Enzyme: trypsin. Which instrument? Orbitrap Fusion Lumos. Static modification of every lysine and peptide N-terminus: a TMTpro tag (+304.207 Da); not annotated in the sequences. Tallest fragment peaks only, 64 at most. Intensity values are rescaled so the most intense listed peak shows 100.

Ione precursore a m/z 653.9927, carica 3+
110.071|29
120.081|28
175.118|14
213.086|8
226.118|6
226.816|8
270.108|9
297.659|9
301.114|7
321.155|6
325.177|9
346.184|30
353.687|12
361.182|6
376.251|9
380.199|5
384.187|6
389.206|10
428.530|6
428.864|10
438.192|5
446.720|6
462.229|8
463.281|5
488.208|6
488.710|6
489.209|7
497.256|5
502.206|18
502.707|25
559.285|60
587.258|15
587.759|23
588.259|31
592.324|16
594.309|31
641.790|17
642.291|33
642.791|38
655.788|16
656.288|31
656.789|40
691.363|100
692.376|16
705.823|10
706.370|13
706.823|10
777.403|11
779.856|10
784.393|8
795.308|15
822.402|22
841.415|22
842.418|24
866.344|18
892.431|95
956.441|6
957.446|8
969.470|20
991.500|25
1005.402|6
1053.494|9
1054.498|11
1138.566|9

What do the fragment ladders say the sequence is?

Precursor neutral mass is 1958.956 Da (m/z 653.9927, charge state 3+).

y ladder from the C-terminus, baseline water + proton = 19.018:
y1 175.118: +156.100 = R
y? 497.256: +322.138 = an unresolved gap
y? 594.309: +97.053 = P
y? 691.363: +97.054 = P
y? 822.402: +131.039 = M
y? 969.470: +147.068 = F
Final y -> MH+: 990.49 = an unresolved gap

b series, N-terminal residue first, counted from a proton (1.007):
b1 376.251: +375.244 = A with the terminal +304.21
b2 463.281: +87.030 = S
b3 592.324: +129.043 = possibly E
b? 706.370: +114.046 = possibly N, or G + G
b? 777.403: +71.033 = A
b? 892.431: +115.028 = D
b? 991.500: +99.069 = V
b? 1138.566: +147.066 = F

Together the steps give AS<129.043><114.046>ADVFMPP<322.138>R, with each open stretch written as its mass.

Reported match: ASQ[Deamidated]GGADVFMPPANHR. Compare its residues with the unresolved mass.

The gap of 129.043 is Q[Deamidated], calculated 129.043.
The gap of 114.046 is GG, calculated 114.043.
The gap of 322.138 is ANH, calculated 322.139.
The peptide's calculated mass is 1958.959 Da.

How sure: 0.99
Annotated peaks:
  110.07 immonium H
  120.08 immonium F
  175.12 y1
  297.66 y5²⁺
  301.11 GGAD internal
  346.18 y6²⁺
  376.25 b1
  463.28 b2
  497.26 y4
  592.32 b3
  594.31 y5
  691.36 y6
  706.37 b5
  777.40 b6
  822.40 y7
  892.43 b7
  969.47 y8
  991.50 b8
  1138.57 b9